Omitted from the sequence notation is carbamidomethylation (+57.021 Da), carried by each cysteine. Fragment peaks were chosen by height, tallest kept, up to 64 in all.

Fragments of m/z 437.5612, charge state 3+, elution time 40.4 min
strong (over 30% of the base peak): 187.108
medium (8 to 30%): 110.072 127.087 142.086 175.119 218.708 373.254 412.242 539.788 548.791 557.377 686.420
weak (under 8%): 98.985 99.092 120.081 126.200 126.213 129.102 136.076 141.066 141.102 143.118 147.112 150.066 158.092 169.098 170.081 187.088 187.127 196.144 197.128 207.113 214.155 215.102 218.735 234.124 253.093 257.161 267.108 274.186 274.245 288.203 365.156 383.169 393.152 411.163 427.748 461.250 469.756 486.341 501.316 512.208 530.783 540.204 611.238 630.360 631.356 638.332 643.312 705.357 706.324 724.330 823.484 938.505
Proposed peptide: DVGTDHEAIVVR - 0.99
PTMs: none; Cleavages seen: 9 of 11; Source protein: LP05231p (Lcp65Ad, Q8IGZ8); Precursor neutral mass: 1309.662 Da; Order not fixed by the main ion series: D1-V2, G3-T4
Assigned peaks: [(110.072, "imm(H)"), (158.092, "y1-NH3"), (175.119, "y1"), (187.108, "a2"), (215.102, "b2"), (253.093, "int(DH)"), (257.161, "y2-NH3"), (267.108, "int(HE)"), (274.186, "y2"), (373.254, "y3"), (411.163, "int(GTDH)"), (412.242, "y7^2"), (469.756, "y8^2"), (486.341, "y4"), (539.788, "y10-H2O^2"), (548.791, "y10^2"), (557.377, "y5"), (686.420, "y6"), (823.484, "y7"), (938.505, "y8")]

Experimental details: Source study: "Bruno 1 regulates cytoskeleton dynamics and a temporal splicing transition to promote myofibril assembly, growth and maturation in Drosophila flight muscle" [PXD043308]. This one is from Drosophila melanogaster. Recorded for this sample: material: flight muscle. The enzyme used for digestion was trypsin. The instrument in this experiment was Q Exactive HF; ions were fragmented by HCD.